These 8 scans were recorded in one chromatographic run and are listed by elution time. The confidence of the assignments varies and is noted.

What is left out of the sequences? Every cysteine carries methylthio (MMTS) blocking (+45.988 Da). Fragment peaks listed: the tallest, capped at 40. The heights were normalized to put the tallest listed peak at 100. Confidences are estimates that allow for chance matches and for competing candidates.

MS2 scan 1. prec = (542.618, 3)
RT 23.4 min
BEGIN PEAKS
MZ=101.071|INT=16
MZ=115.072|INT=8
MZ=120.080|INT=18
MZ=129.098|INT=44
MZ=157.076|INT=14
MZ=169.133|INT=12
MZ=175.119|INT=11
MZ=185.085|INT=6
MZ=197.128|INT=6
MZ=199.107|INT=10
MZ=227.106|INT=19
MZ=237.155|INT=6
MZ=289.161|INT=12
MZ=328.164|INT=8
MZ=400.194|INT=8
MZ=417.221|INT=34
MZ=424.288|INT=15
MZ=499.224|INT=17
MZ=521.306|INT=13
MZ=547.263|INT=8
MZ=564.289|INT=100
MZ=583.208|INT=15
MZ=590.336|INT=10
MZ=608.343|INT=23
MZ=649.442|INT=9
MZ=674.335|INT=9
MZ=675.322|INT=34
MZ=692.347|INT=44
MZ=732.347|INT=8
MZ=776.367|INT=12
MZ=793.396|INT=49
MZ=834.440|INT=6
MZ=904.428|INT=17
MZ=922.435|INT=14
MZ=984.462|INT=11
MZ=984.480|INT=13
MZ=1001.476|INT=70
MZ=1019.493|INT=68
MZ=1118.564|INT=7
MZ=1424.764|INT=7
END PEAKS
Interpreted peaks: no assignments
Top hit: no reliable match

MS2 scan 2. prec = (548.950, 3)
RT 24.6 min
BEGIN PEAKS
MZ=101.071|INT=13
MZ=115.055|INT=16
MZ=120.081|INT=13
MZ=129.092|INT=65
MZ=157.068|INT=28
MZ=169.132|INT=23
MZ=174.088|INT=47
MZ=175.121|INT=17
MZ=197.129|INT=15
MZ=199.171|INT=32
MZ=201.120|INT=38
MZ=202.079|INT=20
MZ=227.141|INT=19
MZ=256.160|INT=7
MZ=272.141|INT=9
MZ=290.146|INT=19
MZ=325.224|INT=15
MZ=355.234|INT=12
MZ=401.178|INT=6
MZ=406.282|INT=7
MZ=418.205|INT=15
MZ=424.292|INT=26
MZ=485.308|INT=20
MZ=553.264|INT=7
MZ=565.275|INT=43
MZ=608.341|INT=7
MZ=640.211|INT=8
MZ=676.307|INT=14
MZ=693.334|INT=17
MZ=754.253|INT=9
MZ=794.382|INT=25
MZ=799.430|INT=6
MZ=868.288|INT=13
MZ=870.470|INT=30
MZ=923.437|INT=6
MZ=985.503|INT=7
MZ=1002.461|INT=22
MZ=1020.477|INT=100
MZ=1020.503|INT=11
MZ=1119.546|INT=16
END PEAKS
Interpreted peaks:
175.121: y1 +R
290.146: y2 +N(+0.98)
418.205: y3 +Q
565.275: y4 +F
693.334: y5 +Q
794.382: y6 +T
1020.477: y8 +PE
1119.546: y9 +V
401.178: y3-NH3
676.307: y5-NH3
1002.461: y8-H2O
608.341: b6-NH3
174.088: a2
197.129: int(PV)
325.224: int(PVK)
424.292: int(PVKV)
101.071: immonium Q
120.081: immonium F
Top hit: NSPVKVPETQFQN(+0.98)R
Chance of being right: 0.95
Modified residues: deamidation on N13 | Intensity explained: 52% | Bond coverage: 8 of 13 | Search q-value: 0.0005 | Protein match: Guanylate cyclase (EOD39_8564, A0A662YZ26)

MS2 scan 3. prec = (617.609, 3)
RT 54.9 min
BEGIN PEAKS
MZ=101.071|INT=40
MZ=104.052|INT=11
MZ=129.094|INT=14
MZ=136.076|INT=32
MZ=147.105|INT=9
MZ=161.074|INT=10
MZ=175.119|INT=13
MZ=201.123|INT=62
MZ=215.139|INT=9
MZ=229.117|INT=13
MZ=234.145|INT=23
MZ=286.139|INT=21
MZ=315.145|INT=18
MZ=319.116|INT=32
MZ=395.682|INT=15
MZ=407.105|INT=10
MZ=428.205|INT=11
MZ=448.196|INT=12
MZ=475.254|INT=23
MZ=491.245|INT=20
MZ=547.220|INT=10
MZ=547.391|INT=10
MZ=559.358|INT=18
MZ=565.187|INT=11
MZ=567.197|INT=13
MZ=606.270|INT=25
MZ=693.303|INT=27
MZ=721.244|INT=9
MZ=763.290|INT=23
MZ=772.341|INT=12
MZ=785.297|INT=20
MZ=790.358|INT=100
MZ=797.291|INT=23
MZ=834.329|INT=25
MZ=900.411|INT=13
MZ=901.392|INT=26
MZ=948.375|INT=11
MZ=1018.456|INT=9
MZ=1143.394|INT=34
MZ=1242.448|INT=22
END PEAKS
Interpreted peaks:
234.145: y2 +SK
491.245: y4 +QE
606.270: y5 +N(+0.98)
693.303: y6 +S
790.358: y7 +P
395.682: y7 2+
315.145: b2 +WQ
763.290: b6
834.329: b7 +A
772.341: y7-H2O
900.411: y8-H2O
901.392: y8-NH3
286.139: int(DAV)
407.105: int(CADA)
101.071: immonium Q
Top hit: WQICADAVQPSN(+0.98)QESK
Chance of being right: 0.98
Modified residues: deamidation on N12 | Intensity explained: 47% | Bond coverage: 8 of 15 | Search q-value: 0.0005 | Protein match: Guanylate cyclase (EOD39_8564, A0A662YZ26)

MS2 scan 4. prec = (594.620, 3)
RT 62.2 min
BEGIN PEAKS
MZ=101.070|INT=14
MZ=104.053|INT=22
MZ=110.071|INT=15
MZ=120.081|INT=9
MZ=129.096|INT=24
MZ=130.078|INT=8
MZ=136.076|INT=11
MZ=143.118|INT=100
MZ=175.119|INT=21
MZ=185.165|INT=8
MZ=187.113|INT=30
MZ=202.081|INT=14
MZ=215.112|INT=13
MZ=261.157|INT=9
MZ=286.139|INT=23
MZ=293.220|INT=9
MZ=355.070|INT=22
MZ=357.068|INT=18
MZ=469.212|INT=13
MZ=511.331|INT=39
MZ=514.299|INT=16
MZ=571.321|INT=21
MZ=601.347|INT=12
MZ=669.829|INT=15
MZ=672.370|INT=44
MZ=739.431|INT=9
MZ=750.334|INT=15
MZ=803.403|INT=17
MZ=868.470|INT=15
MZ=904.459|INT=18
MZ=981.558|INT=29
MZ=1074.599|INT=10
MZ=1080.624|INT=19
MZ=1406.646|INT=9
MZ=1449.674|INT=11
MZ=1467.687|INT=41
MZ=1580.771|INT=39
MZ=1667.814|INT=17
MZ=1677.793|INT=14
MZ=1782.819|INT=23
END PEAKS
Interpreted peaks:
175.119: y1 +R
514.299: y4 +PLE
571.321: y5 +G
672.370: y6 +T
803.403: y7 +M
904.459: y8 +T
1467.687: y13
1580.771: y14 +I
1667.814: y15 +S
202.081: b2 +NS
750.334: b7
1449.674: y13-H2O
101.070: immonium Q
104.053: immonium M
Top hit: NSIENAVQTMTGPLER with a sodium ion in place of a proton (+21.982 Da) (unlocalised)
Chance of being right: 0.90

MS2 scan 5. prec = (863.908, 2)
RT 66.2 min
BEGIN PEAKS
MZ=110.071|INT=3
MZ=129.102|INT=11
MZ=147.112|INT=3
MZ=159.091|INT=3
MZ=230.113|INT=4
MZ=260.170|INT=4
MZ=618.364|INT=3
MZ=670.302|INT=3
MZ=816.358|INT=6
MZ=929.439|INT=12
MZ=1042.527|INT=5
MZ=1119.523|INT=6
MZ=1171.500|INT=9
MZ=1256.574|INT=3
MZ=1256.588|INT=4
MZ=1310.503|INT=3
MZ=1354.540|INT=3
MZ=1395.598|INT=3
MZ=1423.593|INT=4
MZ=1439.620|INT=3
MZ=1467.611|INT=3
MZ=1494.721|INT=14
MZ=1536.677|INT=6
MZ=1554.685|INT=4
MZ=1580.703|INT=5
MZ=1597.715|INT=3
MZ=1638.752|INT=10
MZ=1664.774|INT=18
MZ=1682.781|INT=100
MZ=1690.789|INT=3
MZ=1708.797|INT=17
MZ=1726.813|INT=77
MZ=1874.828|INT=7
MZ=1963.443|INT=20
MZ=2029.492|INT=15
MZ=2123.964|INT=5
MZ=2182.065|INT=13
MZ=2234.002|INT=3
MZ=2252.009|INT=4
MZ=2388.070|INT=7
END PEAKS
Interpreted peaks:
147.112: y1 +K
618.364: y5
1171.500: y10
1494.721: y13 +PIL
1354.540: b12
1467.611: b13 +I
1580.703: b14 +L
129.102: y1-H2O
1439.620: a13
1726.813: prec
Top hit: MTPILPDSTDMNILK with a calcium ion in place of two protons (+37.947 Da) (unlocalised)
Chance of being right: 0.40
Not ruled out: none of these (confidence 0.60)

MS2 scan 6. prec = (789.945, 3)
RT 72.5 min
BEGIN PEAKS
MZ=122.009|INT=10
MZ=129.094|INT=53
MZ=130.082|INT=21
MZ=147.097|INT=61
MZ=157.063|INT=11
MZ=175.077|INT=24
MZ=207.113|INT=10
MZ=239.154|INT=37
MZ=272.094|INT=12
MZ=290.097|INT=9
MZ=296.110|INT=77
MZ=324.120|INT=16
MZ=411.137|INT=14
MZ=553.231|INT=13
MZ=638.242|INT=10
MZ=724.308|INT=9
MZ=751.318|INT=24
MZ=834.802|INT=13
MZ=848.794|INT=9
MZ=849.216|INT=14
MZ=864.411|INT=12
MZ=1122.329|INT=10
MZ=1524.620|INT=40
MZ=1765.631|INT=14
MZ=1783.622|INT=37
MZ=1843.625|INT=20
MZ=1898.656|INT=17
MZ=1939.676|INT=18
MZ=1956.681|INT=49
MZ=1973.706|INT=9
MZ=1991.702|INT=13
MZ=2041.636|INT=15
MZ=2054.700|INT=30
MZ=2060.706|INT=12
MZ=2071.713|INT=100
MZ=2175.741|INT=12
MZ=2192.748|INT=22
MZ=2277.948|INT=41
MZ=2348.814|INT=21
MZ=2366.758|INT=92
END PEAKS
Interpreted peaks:
296.110: y2 +CK
411.137: y3 +D
849.216: y7
1991.702: y17
290.097: b3 +SSD
1973.706: y17-H2O
2060.706: y18-H2O
2175.741: y19-H2O
157.063: b2-H2O
1939.676: b18-H2O
2054.700: b19-H2O
Top hit: SSDSFAQSWVITGDSCSDDCK plus a calcium ion in place of two protons (+37.947 Da), site not determined
Chance of being right: 0.40
Not ruled out: none of these (confidence 0.60)

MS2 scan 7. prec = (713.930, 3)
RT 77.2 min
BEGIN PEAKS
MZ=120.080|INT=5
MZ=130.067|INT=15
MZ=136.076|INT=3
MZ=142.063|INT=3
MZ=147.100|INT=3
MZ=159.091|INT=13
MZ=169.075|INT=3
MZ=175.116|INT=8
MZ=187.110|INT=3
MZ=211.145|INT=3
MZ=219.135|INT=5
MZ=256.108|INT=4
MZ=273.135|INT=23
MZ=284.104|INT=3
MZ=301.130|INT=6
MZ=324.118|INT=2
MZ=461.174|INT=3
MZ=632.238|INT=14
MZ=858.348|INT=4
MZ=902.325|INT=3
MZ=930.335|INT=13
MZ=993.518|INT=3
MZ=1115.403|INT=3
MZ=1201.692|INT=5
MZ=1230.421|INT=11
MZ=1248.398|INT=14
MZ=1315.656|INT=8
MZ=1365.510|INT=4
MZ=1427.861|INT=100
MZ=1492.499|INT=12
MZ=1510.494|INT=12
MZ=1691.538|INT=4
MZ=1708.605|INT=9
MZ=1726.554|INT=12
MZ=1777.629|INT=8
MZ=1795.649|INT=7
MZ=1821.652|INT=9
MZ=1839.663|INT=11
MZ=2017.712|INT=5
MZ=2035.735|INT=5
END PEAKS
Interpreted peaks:
175.116: y1 +R
324.118: y2 +C
461.174: y3 +H
632.238: y5 +GN
1248.398: y9
1510.494: y11 +FD
1726.554: y13 +TD
1839.663: y14 +L
301.130: b2 +NW
1821.652: y14-H2O
284.104: b2-NH3
273.135: a2
120.080: immonium F
136.076: immonium Y
159.091: immonium W
Top hit: NWLTDFDWNYDGNHCR with a calcium ion in place of two protons (+37.947 Da) (unlocalised)
Chance of being right: 0.90

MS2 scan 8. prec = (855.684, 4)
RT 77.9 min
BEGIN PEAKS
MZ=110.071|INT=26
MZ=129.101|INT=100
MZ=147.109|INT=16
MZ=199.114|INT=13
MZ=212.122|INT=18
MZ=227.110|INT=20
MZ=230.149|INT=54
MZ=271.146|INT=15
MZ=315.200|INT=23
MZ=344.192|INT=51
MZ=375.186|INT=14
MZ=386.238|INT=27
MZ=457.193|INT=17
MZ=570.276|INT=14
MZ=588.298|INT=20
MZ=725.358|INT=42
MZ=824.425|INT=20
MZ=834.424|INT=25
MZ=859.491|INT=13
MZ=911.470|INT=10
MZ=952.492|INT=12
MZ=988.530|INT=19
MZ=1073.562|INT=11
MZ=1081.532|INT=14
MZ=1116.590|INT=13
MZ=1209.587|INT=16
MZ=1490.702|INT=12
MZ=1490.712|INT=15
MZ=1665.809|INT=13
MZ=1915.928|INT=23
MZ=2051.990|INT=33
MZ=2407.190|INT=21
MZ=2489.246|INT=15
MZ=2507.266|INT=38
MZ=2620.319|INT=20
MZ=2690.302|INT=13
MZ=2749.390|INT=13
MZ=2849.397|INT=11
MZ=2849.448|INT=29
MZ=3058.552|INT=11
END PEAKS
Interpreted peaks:
315.200: y3 +PAK
386.238: y4 +A
588.298: y6 +SD
725.358: y7 +H
824.425: y8 +V
952.492: y9 +Q
1081.532: y10 +E
1209.587: y11 +Q
1915.928: y17
2507.266: y22
2749.390: y24 +EI
230.149: b2 +TK
344.192: b3 +N
129.101: y1-H2O
2489.246: y22-H2O
212.122: b4-H2O 2+
457.193: int(PETE)
570.276: int(PETEI)
110.071: immonium H
Top hit: TKNPETEIVEILHHLVQNN(+0.98)QEQVHSDAPAK
Chance of being right: 0.50
Not ruled out: TKNPETEIVEILHHLVQN(+0.98)NQEQVHSDAPAK (confidence 0.25); TKNPETEIVEILHHLVQ(+0.98)NNQEQVHSDAPAK (confidence 0.10); none of these (confidence 0.15)
The peaks do not settle the modification site.

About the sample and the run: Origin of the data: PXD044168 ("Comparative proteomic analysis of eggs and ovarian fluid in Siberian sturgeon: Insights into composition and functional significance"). The specimen is from Acipenser baerii. Comparative proteomic study of eggs and ovarian fluid collected from the same five hormonally stimulated Siberian sturgeon females in the spawning season. The aim was to characterise the protein composition of both materials and identify differentially abundant proteins and their functions. The protease used was trypsin. The data come from Orbitrap Exploris 480.